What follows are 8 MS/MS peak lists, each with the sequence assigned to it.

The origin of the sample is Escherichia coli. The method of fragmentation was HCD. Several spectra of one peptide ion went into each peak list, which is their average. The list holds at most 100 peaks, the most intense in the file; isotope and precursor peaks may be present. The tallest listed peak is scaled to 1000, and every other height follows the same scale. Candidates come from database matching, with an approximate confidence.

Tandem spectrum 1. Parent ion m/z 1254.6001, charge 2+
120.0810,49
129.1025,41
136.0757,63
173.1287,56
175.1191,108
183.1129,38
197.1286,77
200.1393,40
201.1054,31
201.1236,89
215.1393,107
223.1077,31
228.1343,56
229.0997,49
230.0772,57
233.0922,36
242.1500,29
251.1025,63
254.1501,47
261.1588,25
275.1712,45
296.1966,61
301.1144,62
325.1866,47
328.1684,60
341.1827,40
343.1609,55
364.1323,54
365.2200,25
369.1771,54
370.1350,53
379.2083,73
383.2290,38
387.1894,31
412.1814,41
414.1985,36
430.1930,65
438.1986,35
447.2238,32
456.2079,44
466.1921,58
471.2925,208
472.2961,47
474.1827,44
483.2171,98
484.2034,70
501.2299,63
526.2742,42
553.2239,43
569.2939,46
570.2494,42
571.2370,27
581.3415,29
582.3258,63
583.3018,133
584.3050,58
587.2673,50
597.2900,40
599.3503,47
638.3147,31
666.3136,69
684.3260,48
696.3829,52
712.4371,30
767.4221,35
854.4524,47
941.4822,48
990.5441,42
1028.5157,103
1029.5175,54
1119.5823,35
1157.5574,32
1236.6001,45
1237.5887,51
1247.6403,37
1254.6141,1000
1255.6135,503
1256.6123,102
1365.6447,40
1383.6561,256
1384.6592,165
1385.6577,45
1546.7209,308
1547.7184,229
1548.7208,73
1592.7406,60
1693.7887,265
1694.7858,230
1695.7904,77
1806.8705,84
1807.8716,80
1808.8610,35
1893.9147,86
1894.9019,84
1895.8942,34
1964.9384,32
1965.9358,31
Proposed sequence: LSLN(+0.98)DASLFYEPESSSALGFGFR
Probability correct: 0.99
Fragment assignments:
* 120.08 = immonium F
* 136.08 = immonium Y
* 173.13 = a2
* 175.12 = y1
* 183.11 = b2-H2O
* 201.12 = b2
* 242.15 = ALG internal
* 261.16 = LF internal
* 296.20 = b3-H2O
* 379.21 = y3
* 387.19 = DASL internal
* 526.27 = y4
* 583.30 = y5
* 584.31 = y5 iso1
* 597.29 = b6-H2O
* 684.33 = b7-H2O
* 696.38 = y6
* 767.42 = y7
* 854.45 = y8
* 941.48 = y9
* 1028.52 = y10
* 1029.52 = y10 iso1
* 1157.56 = y11
* 1254.61 = precursor²⁺
* 1365.64 = y13-H2O
* 1383.66 = y13
* 1384.66 = y13 iso1
* 1385.66 = y13 iso2
* 1546.72 = y14
* 1547.72 = y14 iso1
* 1548.72 = y14 iso2
* 1693.79 = y15
* 1694.79 = y15 iso1
* 1695.79 = y15 iso2
* 1806.87 = y16
* 1807.87 = y16 iso1
* 1808.86 = y16 iso2
* 1893.91 = y17
* 1894.90 = y17 iso1
* 1895.89 = y17 iso2
* 1964.94 = y18
* 1965.94 = y18 iso1

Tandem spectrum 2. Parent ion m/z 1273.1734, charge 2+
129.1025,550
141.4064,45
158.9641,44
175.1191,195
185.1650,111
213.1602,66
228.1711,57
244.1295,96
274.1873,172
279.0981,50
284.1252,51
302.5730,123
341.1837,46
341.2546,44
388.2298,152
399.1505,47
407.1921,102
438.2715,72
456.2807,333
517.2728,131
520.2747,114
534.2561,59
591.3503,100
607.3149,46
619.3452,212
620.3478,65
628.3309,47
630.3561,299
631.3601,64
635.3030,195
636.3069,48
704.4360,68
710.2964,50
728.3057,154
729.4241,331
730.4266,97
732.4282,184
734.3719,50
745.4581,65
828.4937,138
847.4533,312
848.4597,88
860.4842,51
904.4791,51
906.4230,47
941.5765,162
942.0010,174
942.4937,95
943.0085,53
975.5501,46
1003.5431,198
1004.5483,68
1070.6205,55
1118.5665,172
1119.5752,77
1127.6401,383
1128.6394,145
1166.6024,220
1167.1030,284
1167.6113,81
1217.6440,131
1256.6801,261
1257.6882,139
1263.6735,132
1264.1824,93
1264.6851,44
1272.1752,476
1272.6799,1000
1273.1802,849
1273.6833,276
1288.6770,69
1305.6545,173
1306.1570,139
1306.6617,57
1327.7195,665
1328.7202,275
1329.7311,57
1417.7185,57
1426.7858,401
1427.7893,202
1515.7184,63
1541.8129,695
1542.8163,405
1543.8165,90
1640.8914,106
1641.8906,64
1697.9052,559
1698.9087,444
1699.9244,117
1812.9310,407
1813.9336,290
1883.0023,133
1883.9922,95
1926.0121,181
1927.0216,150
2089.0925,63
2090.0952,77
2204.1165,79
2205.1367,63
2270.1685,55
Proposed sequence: LVKDYLDGVDVAEGELVVLEN(+0.98)VR
Probability correct: 0.99
Fragment assignments:
* 175.12 = y1
* 185.17 = a2
* 213.16 = b2
* 274.19 = y2
* 341.25 = b3
* 407.19 = KDY internal
* 438.27 = b4-H2O
* 456.28 = b4
* 520.27 = KDYL internal
* 591.35 = a5
* 619.35 = b5
* 620.35 = b5 iso1
* 704.44 = a6
* 732.43 = b6
* 847.45 = b7
* 848.46 = b7 iso1
* 904.48 = b8
* 975.55 = a9
* 1003.54 = b9
* 1004.55 = b9 iso1
* 1118.57 = b10
* 1119.58 = b10 iso1
* 1217.64 = b11
* 1273.18 = precursor²⁺
* 1273.68 = precursor²⁺ iso1
* 1288.68 = b12
* 1417.72 = b13

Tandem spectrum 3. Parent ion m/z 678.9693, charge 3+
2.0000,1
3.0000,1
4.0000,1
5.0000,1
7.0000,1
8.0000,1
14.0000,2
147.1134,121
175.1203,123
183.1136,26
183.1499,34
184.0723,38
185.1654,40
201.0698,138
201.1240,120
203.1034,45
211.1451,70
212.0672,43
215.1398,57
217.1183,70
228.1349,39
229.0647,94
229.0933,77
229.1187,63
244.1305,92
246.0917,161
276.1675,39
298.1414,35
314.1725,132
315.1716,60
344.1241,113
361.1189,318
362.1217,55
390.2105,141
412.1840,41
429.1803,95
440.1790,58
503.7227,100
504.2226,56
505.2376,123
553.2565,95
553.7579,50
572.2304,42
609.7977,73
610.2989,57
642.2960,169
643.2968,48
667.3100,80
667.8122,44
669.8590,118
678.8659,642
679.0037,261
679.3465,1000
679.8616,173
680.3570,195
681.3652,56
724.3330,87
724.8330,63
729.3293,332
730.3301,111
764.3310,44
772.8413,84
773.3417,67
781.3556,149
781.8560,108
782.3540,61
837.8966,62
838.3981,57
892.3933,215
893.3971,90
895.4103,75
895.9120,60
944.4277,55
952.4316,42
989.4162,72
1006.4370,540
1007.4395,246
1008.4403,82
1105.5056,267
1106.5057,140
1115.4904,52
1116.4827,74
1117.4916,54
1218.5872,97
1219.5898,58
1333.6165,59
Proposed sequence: MNDLNNDLVNYSHDNTR
Probability correct: 0.99
Fragment assignments:
* 175.12 = y1
* 201.12 = DL-CO internal
* 228.13 = LN internal
* 229.06 = b2-NH3
* 229.09 = NN internal
* 229.12 = DL internal
* 246.09 = b2
* 276.17 = y2
* 344.12 = NND internal
* 361.12 = b3
* 362.12 = b3 iso1
* 390.21 = y3
* 503.72 = y8²⁺
* 504.22 = y8²⁺ iso1
* 505.24 = y4
* 553.26 = y9²⁺
* 553.76 = y9²⁺ iso1
* 609.80 = y10²⁺
* 610.30 = y10²⁺ iso1
* 642.30 = y5
* 643.30 = y5 iso1
* 667.31 = y11²⁺
* 667.81 = y11²⁺ iso1
* 724.33 = y12²⁺
* 724.83 = y12²⁺ iso1
* 729.33 = y6
* 730.33 = y6 iso1
* 772.84 = y13-NH3²⁺
* 773.34 = y13-NH3²⁺ iso1
* 781.36 = y13²⁺
* 781.86 = y13²⁺ iso1
* 782.35 = y13²⁺ iso2
* 837.90 = y14²⁺
* 838.40 = y14²⁺ iso1
* 892.39 = y7
* 893.40 = y7 iso1
* 895.41 = y15²⁺
* 895.91 = y15²⁺ iso1
* 952.43 = y16²⁺
* 989.42 = y8-NH3
* 1006.44 = y8
* 1007.44 = y8 iso1
* 1008.44 = y8 iso2
* 1105.51 = y9
* 1106.51 = y9 iso1
* 1218.59 = y10
* 1219.59 = y10 iso1
* 1333.62 = y11

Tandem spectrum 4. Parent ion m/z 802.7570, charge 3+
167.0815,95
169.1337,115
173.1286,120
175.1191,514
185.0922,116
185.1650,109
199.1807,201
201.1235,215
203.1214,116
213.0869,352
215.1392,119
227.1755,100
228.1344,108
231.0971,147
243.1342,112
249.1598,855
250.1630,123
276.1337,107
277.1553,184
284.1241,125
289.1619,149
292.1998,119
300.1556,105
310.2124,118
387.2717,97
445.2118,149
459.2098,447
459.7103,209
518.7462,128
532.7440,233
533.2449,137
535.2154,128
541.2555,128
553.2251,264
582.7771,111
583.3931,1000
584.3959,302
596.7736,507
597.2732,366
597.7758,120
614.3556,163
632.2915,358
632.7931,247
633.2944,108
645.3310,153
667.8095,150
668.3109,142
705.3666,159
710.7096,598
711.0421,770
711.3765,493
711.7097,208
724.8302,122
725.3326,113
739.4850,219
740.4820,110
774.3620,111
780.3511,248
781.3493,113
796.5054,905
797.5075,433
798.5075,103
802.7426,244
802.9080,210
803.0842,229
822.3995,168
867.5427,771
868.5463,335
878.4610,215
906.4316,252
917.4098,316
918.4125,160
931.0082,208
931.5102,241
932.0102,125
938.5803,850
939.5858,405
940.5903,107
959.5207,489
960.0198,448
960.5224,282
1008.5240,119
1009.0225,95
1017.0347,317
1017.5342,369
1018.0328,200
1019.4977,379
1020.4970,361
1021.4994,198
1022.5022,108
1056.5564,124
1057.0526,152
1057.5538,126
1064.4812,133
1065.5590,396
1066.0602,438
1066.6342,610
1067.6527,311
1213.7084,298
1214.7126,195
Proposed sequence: LYPN(+0.98)GPADINHFQAAGGVPVLVR
Probability correct: 0.98
Fragment assignments:
* 175.12 = y1
* 185.09 = PN(+0.98)-CO internal
* 213.09 = PN(+0.98) internal
* 228.13 = IN internal
* 249.16 = a2
* 250.16 = a2 iso1
* 276.13 = FQ internal
* 277.16 = b2
* 284.12 = PAD internal
* 292.20 = y5²⁺
* 300.16 = ADI internal
* 310.21 = PVL internal
* 387.27 = y3
* 553.23 = PN(+0.98)GPAD internal
* 583.39 = y5
* 584.40 = y5 iso1
* 710.71 = y21³⁺
* 711.04 = y21³⁺ iso1
* 711.38 = y21³⁺ iso2
* 711.71 = y21³⁺ iso3
* 739.49 = y7
* 740.48 = y7 iso1
* 796.51 = y8
* 797.51 = y8 iso1
* 798.51 = y8 iso2
* 867.54 = y9
* 868.55 = y9 iso1
* 931.01 = y18²⁺
* 931.51 = y18²⁺ iso1
* 932.01 = y18²⁺ iso2
* 938.58 = y10
* 939.59 = y10 iso1
* 940.59 = y10 iso2
* 959.52 = y19²⁺
* 960.02 = y19²⁺ iso1
* 960.52 = y19²⁺ iso2
* 1008.52 = y20-NH3²⁺
* 1009.02 = y20-NH3²⁺ iso1
* 1017.03 = y20²⁺
* 1017.53 = y20²⁺ iso1
* 1018.03 = y20²⁺ iso2
* 1056.56 = y21-H2O²⁺
* 1057.05 = y21-H2O²⁺ iso1
* 1057.55 = y21-H2O²⁺ iso2
* 1065.56 = y21²⁺
* 1066.06 = y21²⁺ iso1
* 1066.63 = y11
* 1067.65 = y11 iso1
* 1213.71 = y12
* 1214.71 = y12 iso1

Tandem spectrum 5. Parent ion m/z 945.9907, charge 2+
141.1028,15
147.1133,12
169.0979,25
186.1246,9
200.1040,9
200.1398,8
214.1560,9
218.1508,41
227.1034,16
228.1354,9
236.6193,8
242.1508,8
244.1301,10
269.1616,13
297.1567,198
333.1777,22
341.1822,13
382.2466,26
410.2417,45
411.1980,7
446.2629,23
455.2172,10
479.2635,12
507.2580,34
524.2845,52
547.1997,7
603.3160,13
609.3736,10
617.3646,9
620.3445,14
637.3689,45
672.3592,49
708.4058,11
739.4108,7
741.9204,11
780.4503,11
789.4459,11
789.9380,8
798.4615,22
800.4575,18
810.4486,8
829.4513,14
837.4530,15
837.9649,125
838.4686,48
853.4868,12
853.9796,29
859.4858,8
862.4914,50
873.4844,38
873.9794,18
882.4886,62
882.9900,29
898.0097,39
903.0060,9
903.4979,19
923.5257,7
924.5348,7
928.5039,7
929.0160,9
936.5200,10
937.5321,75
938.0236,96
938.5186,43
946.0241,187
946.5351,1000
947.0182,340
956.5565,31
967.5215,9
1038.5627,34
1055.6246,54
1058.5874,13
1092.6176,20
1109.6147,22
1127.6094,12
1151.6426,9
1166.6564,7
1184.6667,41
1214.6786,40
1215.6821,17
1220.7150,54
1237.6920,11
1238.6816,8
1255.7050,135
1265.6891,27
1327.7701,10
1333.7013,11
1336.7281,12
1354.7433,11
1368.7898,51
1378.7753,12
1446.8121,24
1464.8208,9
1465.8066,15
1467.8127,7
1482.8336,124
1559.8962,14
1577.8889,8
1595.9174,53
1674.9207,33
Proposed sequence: MGFNNLGVDNLVENVKK
Probability correct: 0.90
Fragment assignments:
* 147.11 = y1
* 547.20 = b5-NH3
* 617.36 = y5
* 1058.59 = y9
* 1214.68 = y11
* 1215.68 = y11 iso1
* 1327.77 = y12

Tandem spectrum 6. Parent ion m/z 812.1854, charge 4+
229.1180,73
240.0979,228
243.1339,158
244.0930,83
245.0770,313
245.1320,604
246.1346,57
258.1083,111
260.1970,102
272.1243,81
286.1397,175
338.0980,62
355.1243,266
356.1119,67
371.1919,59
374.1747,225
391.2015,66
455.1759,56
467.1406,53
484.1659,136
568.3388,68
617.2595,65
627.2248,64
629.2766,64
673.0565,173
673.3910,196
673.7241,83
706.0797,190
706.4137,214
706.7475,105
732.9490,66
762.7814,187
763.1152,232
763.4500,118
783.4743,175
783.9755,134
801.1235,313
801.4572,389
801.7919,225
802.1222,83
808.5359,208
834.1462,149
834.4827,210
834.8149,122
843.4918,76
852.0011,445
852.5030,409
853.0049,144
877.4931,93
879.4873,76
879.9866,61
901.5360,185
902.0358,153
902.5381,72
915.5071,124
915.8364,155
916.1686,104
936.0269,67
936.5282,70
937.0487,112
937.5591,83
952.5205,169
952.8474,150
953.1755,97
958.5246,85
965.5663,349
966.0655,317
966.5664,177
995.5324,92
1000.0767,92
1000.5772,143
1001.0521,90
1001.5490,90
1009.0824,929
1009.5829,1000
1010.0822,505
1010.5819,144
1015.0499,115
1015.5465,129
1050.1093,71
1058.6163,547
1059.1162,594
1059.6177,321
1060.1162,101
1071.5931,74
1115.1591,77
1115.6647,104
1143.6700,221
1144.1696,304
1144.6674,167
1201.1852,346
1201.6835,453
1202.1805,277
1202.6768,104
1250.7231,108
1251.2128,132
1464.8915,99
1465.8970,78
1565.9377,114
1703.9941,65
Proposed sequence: MLEQDEVDGLVSGAVHTTANTIRPPLQLIK
Probability correct: 0.99
Fragment assignments:
* 229.12 = EV internal
* 240.10 = EQ-H2O internal
* 243.13 = LE internal
* 244.09 = QD internal
* 245.08 = DE internal
* 245.13 = b2
* 246.13 = b2 iso1
* 258.11 = EQ internal
* 260.20 = y2
* 272.12 = VDG internal
* 286.14 = DGL internal
* 371.19 = LEQ internal
* 374.17 = b3
* 568.34 = y15³⁺
* 617.26 = b5
* 673.06 = y19³⁺
* 673.39 = y19³⁺ iso1
* 673.72 = y19³⁺ iso2
* 706.08 = y20³⁺
* 706.41 = y20³⁺ iso1
* 706.75 = y20³⁺ iso2
* 732.95 = y13²⁺
* 762.78 = y22³⁺
* 763.12 = y22³⁺ iso1
* 763.45 = y22³⁺ iso2
* 783.47 = y14²⁺
* 783.98 = y14²⁺ iso1
* 801.12 = y23³⁺
* 801.46 = y23³⁺ iso1
* 801.79 = y23³⁺ iso2
* 802.12 = y23³⁺ iso3
* 808.54 = y7
* 834.15 = y24³⁺
* 834.48 = y24³⁺ iso1
* 834.81 = y24³⁺ iso2
* 843.49 = y15-NH3²⁺
* 852.00 = y15²⁺
* 852.50 = y15²⁺ iso1
* 853.00 = y15²⁺ iso2
* 901.54 = y16²⁺
* 902.04 = y16²⁺ iso1
* 902.54 = y16²⁺ iso2
* 915.51 = y26³⁺
* 915.84 = y26³⁺ iso1
* 916.17 = y26³⁺ iso2
* 937.05 = y17²⁺
* 937.56 = y17²⁺ iso1
* 965.57 = y18²⁺
* 966.07 = y18²⁺ iso1
* 966.57 = y18²⁺ iso2
* 1000.08 = y19-H2O²⁺
* 1000.58 = y19-NH3²⁺
* 1009.08 = y19²⁺
* 1009.58 = y19²⁺ iso1
* 1010.08 = y19²⁺ iso2
* 1010.58 = y19²⁺ iso3
* 1050.11 = y20-NH3²⁺
* 1058.62 = y20²⁺
* 1059.12 = y20²⁺ iso1
* 1059.62 = y20²⁺ iso2
* 1060.12 = y20²⁺ iso3
* 1115.16 = y21²⁺
* 1115.66 = y21²⁺ iso1
* 1143.67 = y22²⁺
* 1144.17 = y22²⁺ iso1
* 1144.67 = y22²⁺ iso2
* 1201.19 = y23²⁺
* 1201.68 = y23²⁺ iso1
* 1202.18 = y23²⁺ iso2
* 1202.68 = y23²⁺ iso3
* 1250.72 = y24²⁺
* 1251.21 = y24²⁺ iso1
* 1464.89 = y13
* 1465.90 = y13 iso1
* 1565.94 = y14

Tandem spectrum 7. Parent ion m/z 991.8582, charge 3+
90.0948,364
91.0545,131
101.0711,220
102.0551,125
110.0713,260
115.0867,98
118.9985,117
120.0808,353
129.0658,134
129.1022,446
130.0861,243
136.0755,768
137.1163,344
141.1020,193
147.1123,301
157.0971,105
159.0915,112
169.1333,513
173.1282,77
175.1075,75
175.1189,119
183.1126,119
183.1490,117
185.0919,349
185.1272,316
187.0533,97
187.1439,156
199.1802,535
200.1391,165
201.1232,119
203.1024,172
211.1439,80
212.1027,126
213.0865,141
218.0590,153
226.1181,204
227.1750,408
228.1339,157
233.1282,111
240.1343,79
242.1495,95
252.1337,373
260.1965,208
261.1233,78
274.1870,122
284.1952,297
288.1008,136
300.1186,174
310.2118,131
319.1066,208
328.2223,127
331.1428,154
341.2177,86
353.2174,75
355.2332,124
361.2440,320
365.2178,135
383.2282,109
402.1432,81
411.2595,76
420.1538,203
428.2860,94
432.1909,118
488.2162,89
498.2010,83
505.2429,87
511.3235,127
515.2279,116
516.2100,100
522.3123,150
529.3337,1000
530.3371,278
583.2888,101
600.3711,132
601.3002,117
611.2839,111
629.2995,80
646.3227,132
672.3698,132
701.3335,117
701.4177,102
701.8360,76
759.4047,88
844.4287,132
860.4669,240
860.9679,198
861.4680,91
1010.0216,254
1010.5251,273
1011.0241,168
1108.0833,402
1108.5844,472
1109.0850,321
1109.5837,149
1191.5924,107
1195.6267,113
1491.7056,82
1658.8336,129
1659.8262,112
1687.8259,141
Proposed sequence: LLTTCNIPVPSDVRVATEFSETAPATLK
Probability correct: 0.90
Fragment assignments:
* 102.06 = immonium E
* 120.08 = immonium F
* 129.10 = y1-H2O
* 130.09 = y1-NH3
* 147.11 = y1
* 199.18 = a2
* 227.18 = b2
* 240.13 = APA internal
* 260.20 = y2
* 300.12 = PSD internal
* 310.21 = b3-H2O
* 319.11 = TCN internal
* 328.22 = b3
* 331.14 = CNI internal
* 361.24 = y3
* 383.23 = PATL internal
* 411.26 = b4-H2O
* 420.15 = TTCN internal
* 432.19 = TCNI internal
* 511.32 = y5-H2O
* 529.33 = y5
* 530.34 = y5 iso1
* 600.37 = y6
* 629.30 = b6-NH3
* 646.32 = b6
* 701.42 = y7
* 759.40 = b7
* 860.47 = y16²⁺
* 860.97 = y16²⁺ iso1
* 861.47 = y16²⁺ iso2
* 1010.02 = y19²⁺
* 1010.53 = y19²⁺ iso1
* 1011.02 = y19²⁺ iso2
* 1108.08 = y21²⁺
* 1108.58 = y21²⁺ iso1
* 1109.09 = y21²⁺ iso2
* 1109.58 = y21²⁺ iso3

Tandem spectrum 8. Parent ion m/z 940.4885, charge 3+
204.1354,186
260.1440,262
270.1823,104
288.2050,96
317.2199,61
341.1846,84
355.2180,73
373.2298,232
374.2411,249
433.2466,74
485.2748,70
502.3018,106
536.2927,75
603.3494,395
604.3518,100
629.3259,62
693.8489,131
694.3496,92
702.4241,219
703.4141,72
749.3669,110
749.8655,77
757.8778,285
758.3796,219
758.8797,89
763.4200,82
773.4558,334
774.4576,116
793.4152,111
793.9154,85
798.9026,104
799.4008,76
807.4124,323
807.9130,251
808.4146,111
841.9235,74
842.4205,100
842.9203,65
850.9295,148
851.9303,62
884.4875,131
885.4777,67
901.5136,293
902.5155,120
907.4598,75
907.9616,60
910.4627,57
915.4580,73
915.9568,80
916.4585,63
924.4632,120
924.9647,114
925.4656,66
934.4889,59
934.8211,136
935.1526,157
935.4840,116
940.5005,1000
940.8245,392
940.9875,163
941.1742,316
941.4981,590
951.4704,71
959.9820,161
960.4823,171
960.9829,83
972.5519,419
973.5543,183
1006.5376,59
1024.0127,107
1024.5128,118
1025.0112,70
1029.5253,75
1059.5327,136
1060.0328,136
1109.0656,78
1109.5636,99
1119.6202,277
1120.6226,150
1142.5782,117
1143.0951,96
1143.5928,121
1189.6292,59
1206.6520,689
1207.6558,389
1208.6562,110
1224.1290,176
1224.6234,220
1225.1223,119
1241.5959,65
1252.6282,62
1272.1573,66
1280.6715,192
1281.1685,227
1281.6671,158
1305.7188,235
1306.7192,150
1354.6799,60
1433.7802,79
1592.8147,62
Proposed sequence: MKLYNLKDHNEQVSFAQAVTQGLGK
Probability correct: 0.99
Fragment assignments:
* 204.14 = y2
* 260.14 = b2
* 317.22 = y3
* 355.22 = b3-H2O
* 373.23 = b3
* 374.24 = y4
* 485.27 = y5-NH3
* 502.30 = y5
* 536.29 = b4
* 603.35 = y6
* 604.35 = y6 iso1
* 629.33 = b10²⁺
* 693.85 = b11²⁺
* 694.35 = b11²⁺ iso1
* 702.42 = y7
* 749.37 = b12-NH3²⁺
* 749.87 = b12-NH3²⁺ iso1
* 757.88 = b12²⁺
* 758.38 = b12²⁺ iso1
* 758.88 = b12²⁺ iso2
* 763.42 = b6
* 773.46 = y8
* 774.46 = y8 iso1
* 798.90 = b13-NH3²⁺
* 799.40 = b13-NH3²⁺ iso1
* 807.41 = b13²⁺
* 807.91 = b13²⁺ iso1
* 808.41 = b13²⁺ iso2
* 841.92 = b14-H2O²⁺
* 842.42 = b14-NH3²⁺
* 842.92 = b14-NH3²⁺ iso1
* 850.93 = b14²⁺
* 884.49 = y9-NH3
* 885.48 = y9-NH3 iso1
* 901.51 = y9
* 902.52 = y9 iso1
* 907.46 = y17²⁺
* 907.96 = y17²⁺ iso1
* 915.46 = b15-H2O²⁺
* 915.96 = b15-H2O²⁺ iso1
* 916.46 = b15-H2O²⁺ iso2
* 924.46 = b15²⁺
* 924.96 = b15²⁺ iso1
* 925.47 = b15²⁺ iso2
* 934.49 = precursor-H2O³⁺
* 934.82 = precursor-NH3³⁺
* 935.15 = precursor-NH3³⁺ iso1
* 935.48 = precursor-NH3³⁺ iso2
* 940.50 = precursor³⁺
* 940.82 = precursor³⁺ iso1
* 941.17 = precursor³⁺ iso2
* 941.50 = precursor³⁺ iso3
* 951.47 = b16-NH3²⁺
* 959.98 = b16²⁺
* 960.48 = b16²⁺ iso1
* 960.98 = b16²⁺ iso2
* 972.55 = y10
* 973.55 = y10 iso1
* 1006.54 = b8
* 1024.01 = b17²⁺
* 1024.51 = b17²⁺ iso1
* 1025.01 = b17²⁺ iso2
* 1059.53 = b18²⁺
* 1060.03 = b18²⁺ iso1
* 1109.07 = b19²⁺
* 1109.56 = b19²⁺ iso1
* 1119.62 = y11
* 1120.62 = y11 iso1
* 1189.63 = y12-NH3
* 1206.65 = y12
* 1207.66 = y12 iso1
* 1208.66 = y12 iso2
* 1224.13 = y22²⁺
* 1224.62 = y22²⁺ iso1
* 1225.12 = y22²⁺ iso2
* 1272.16 = y23-NH3²⁺
* 1280.67 = y23²⁺
* 1281.17 = y23²⁺ iso1
* 1281.67 = y23²⁺ iso2
* 1305.72 = y13
* 1306.72 = y13 iso1
* 1433.78 = y14